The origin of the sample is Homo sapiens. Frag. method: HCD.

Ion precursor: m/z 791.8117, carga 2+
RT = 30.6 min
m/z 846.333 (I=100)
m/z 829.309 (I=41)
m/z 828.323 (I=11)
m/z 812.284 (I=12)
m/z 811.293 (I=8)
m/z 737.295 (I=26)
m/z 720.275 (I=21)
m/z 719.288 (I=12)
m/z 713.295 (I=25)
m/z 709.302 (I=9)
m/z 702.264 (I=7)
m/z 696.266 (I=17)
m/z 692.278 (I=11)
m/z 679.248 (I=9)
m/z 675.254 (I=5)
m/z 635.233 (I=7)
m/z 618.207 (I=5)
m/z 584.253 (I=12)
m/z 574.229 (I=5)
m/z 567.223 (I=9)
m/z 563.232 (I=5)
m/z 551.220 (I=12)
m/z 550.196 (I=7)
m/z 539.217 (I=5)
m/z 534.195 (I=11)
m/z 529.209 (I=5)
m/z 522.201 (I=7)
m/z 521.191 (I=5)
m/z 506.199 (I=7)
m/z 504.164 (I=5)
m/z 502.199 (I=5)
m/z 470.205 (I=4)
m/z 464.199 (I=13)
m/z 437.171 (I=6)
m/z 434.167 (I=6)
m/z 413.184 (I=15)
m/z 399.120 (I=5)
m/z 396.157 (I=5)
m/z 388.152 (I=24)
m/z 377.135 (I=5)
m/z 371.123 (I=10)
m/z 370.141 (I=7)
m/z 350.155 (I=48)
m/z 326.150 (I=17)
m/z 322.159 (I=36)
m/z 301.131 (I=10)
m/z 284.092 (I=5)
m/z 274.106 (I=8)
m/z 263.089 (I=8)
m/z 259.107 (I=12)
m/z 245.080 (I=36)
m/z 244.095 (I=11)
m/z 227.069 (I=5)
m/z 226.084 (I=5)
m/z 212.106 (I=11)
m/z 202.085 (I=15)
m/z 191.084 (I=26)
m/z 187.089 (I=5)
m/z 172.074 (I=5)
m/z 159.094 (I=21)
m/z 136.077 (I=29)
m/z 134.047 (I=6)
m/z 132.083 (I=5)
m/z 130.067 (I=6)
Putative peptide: YWNSGEPNNSGNED - very high
PTMs: none | Mass error: +7.6 ppm | Explained intensity: 69% | From protein: C-type lectin domain family 4 member M (CLEC4M, Q9H2X3) | Residues: 354-367 | Taxon: Homo sapiens | Order taken from the database: Y1-W2, S4-E6, P7-N8, S10-G11
Peak annotations: 134.05 -> y_1 | 263.09 -> y_2 | 377.14 -> y_3 | 521.19 -> y_5 | 635.23 -> y_6 | 846.33 -> y_8 | 350.16 -> b_2 | 464.20 -> b_3 | 737.30 -> b_6 | 245.08 -> y_2-H2O | 504.16 -> y_5-NH3 | 618.21 -> y_6-NH3 | 828.32 -> y_8-H2O | 829.31 -> y_8-NH3 | 719.29 -> b_6-H2O | 720.28 -> b_6-NH3 | 322.16 -> a_2 | 709.30 -> a_6 | 172.07 -> int GN | 202.09 -> int NS | 212.11 -> int PN | 226.08 -> int NE-H2O | 244.10 -> int NE | 259.11 -> int NSG | 274.11 -> int SGE | 301.13 -> int WN | 326.15 -> int PNN | 388.15 -> int NSGE | 413.18 -> int PNNS | 470.21 -> int PNNSG | 584.25 -> int PNNSGN | 136.08 -> imm(Y) | 159.09 -> imm(W)